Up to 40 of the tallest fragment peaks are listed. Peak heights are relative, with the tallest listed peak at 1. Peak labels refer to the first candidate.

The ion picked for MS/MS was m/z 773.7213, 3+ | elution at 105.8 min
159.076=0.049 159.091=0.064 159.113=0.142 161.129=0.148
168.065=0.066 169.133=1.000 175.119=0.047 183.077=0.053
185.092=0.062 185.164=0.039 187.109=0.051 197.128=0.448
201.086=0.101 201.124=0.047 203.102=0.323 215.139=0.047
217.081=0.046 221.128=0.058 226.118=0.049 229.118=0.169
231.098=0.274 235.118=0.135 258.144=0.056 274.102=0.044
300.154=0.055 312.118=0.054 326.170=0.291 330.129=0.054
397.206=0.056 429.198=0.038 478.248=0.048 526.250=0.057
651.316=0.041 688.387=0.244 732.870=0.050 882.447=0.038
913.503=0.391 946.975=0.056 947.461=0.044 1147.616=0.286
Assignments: y4 (478.248), y6 +PL (688.387), y8 +PQ (913.503), y10 +PH (1147.616), y13++ +EST (732.870), y16++ +AEV (882.447), y17++ +E (946.975), b2 +TE (231.098), y3-H2O++ (187.109), a2 (203.102), a3 (300.154), int EAE-H2O (312.118), int EPV (326.170), int EAE (330.129), int PVEA (397.206), int VEAE (429.198), int PVEAE (526.250)
Hits:
1. TEPVEAEVESTPHPQPLSTE[Methyl]K | 20%
2. TEPVEAEVESTPHPQPLSTEK[Methyl] | 15%
Too few site-determining ions to place the modification firmly.
Observed mass: 2318.142 Da

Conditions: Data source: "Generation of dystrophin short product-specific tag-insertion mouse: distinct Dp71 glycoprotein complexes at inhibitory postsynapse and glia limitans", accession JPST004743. The sample originates from Mus musculus. Protein digestion was performed with trypsin. Instrument: Q Exactive, HCD.